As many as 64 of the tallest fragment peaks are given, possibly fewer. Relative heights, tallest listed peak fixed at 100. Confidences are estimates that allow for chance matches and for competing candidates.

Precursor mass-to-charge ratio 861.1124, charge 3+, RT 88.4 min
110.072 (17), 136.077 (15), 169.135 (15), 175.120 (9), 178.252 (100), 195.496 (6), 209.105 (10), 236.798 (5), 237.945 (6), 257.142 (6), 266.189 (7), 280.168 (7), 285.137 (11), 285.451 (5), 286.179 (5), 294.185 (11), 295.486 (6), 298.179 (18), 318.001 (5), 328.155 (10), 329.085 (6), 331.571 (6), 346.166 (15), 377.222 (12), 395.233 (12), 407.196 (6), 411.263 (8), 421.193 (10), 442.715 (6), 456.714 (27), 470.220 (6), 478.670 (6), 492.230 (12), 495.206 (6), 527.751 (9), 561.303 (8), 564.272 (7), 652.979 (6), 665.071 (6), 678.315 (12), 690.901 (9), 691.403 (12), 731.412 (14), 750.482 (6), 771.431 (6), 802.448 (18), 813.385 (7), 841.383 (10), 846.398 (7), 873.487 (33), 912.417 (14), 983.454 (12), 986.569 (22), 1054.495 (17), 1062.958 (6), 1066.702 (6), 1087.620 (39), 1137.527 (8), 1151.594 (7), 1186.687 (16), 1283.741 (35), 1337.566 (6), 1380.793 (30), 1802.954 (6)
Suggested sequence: AHHFANYAAAM[Oxidation]PPVTIAAGLGELSR (prob. 98%)
PTMs: oxidation on M11
Molecular formula: C115H177N33O33S
Calculated mass: 2580.2907 Da
Mass error: +9.5 ppm
Matched intensity: 68%
Bonds covered: 18 of 24
From protein: Reductive dehalogenase (Dhaf_0713, B8FVZ1)
Position in protein: 277-301
Organism: Desulfitobacterium hafniense
Measured neutral mass: 2580.315 Da
Peaks accounted for:
110.072 17 Imm-H
136.077 15 Imm-Y
169.135 15 unknown
175.120 9 y1
178.252 100 unknown
195.496 6 unknown
209.105 10 b2
236.798 5 unknown
237.945 6 unknown
257.142 6 internal HF-CO
266.189 7 unknown
280.168 7 internal PVT-H2O
285.137 11 internal HF
285.451 5 unknown
286.179 5 internal TIA
294.185 11 internal PPV
295.486 6 unknown
298.179 18 internal PVT
318.001 5 unknown
328.155 10 b3-H2O
329.085 6 unknown
331.571 6 unknown
346.166 15 b3
377.222 12 unknown
395.233 12 internal PPVT
407.196 6 unknown
411.263 8 internal PVTI
421.193 10 b7++
442.715 6 unknown
456.714 27 b8++
470.220 6 internal HFAN
478.670 6 unknown
492.230 12 b9++
495.206 6 unknown
527.751 9 b10++
561.303 8 y5
564.272 7 b5
652.979 6 unknown
665.071 6 unknown
678.315 12 b6
690.901 9 y14++
691.403 12 y14++ isotope
731.412 14 y7
750.482 6 unknown
771.431 6 unknown
802.448 18 y8
813.385 7 a7
841.383 10 b7
846.398 7 unknown
873.487 33 y9
912.417 14 b8
983.454 12 b9
986.569 22 y10
1054.495 17 b10
1062.958 6 unknown
1066.702 6 unknown
1087.620 39 y11
1137.527 8 b11-CH4SO
1151.594 7 b23-H2O++
1186.687 16 y12
1283.741 35 y13
1337.566 6 unknown
1380.793 30 y14
1802.954 6 unknown

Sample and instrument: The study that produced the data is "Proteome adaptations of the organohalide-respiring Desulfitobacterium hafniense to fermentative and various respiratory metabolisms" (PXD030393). The sample comes from Desulfitobacterium hafniense DCB-2. The sample: strain: DCB-2; material: cells; extract: OFF-Gel peptide fraction; fraction: 09. The enzyme used for digestion was trypsin. Acquisition details: instrument Orbitrap Fusion Lumos, fragmentation HCD.